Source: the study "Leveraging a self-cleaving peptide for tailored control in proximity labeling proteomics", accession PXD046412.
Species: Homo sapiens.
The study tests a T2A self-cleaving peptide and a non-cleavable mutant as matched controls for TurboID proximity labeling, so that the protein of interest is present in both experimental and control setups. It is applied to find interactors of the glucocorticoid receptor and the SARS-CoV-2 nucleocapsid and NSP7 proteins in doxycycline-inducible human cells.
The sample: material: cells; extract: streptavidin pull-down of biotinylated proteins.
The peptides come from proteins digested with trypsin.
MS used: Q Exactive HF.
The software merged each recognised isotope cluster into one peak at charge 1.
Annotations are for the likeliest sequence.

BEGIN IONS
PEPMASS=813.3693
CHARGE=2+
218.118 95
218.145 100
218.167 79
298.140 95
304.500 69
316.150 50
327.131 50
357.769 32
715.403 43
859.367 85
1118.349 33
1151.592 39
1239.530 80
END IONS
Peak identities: y7 at 859.37, y11 at 1239.53, b3 +DSL at 316.15, b3-H2O at 298.14
Candidates:
* DSLAPGPEPQDEDQK (60%)
Observed mass: 1624.724 Da